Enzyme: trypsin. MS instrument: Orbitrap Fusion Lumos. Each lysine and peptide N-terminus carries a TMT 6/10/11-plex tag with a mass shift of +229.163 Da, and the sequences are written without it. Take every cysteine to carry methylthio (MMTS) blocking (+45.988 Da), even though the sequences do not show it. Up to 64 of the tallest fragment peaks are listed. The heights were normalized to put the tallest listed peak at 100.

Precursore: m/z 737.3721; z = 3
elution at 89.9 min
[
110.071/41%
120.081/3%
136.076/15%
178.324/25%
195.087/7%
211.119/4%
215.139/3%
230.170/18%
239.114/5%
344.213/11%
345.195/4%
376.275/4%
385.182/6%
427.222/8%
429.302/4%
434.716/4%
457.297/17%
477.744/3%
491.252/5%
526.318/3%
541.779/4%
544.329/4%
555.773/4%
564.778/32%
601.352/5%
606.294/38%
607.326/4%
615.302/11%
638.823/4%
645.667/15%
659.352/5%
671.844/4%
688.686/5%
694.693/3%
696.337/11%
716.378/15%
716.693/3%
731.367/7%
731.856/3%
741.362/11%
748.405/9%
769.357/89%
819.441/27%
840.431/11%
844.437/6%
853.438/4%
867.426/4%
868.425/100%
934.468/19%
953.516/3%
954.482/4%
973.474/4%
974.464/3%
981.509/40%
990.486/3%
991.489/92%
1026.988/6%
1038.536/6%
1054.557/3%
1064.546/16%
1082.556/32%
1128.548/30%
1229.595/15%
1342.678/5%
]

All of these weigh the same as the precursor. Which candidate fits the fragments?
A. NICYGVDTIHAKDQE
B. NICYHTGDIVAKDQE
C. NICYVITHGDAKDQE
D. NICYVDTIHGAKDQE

Answer: C
b and y ions matched: 8 for A, 8 for B, 20 for C and 11 for D.

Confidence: very strong, 99%
Assigned peaks:
748.405	y4
819.441	y5 +A
934.468	y6 +D
991.489	y7 +G
1128.548	y8 +H
564.778	y8²⁺
1229.595	y9 +T
615.302	y9²⁺
1342.678	y10 +I
671.844	y10²⁺
344.213	b1 +N
457.297	b2 +I
606.294	b3 +C
769.357	b4 +Y
868.425	b5 +V
981.509	b6 +I
1082.556	b7 +T
638.823	b9²⁺ +HG
696.337	b10²⁺ +D
731.856	b11²⁺ +A
973.474	y7-H2O
974.464	y7-NH3
555.773	y8-H2O²⁺
1064.546	b7-H2O
429.302	a2
741.362	a4
840.431	a5
953.516	a6
1054.557	a7
731.367	precursor-H2O³⁺
195.087	int. HG
211.119	int. TH-CO
215.139	int. IT
239.114	int. TH
544.329	int. DAK
601.352	int. KDQ
659.352	int. DAKD
110.071	H immonium
136.076	Y immonium
230.170	whole tag